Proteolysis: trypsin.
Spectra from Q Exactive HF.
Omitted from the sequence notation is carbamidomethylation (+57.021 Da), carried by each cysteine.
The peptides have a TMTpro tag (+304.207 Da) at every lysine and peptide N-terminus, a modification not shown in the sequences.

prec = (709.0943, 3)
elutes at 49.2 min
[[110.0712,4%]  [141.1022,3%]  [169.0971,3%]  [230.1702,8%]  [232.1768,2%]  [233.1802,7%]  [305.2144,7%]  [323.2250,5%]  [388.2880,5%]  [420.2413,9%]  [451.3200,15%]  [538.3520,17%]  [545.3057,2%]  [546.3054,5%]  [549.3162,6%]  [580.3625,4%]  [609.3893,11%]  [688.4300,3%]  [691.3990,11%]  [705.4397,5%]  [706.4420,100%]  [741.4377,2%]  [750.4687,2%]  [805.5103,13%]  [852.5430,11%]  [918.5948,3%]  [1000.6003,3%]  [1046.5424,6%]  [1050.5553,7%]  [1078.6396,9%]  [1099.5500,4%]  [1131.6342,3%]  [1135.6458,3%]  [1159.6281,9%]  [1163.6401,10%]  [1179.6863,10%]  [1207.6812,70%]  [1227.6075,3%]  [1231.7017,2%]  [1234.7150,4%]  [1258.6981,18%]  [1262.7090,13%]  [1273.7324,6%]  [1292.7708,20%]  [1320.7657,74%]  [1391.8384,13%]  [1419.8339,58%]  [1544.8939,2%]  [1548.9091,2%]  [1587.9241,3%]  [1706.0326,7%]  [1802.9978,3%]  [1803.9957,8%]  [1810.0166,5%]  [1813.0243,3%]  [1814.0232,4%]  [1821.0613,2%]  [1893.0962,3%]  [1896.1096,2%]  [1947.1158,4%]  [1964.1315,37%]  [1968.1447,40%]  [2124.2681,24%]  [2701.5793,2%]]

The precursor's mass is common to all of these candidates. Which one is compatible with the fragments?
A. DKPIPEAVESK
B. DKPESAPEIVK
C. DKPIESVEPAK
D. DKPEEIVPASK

D; DKPEEIVPASK. b and y ions with a match: 8 for A, 6 for B, 5 for C and 15 for D.

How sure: 99%
Assigned peaks: 451.3200 = y1; 538.3520 = y2; 609.3893 = y3; 706.4420 = y4; 805.5103 = y5; 918.5948 = y6; 1273.7324 = y9; 1706.0326 = y10; 420.2413 = b1; 852.5430 = b2; 1078.6396 = b4; 1207.6812 = b5; 1320.7657 = b6; 1419.8339 = b7; 1587.9241 = b9; 688.4300 = y4-H2O; 1179.6863 = a5; 1292.7708 = a6; 1391.8384 = a7; 141.1022 = PA-CO internal; 169.0971 = PA internal; 305.2144 = tag ion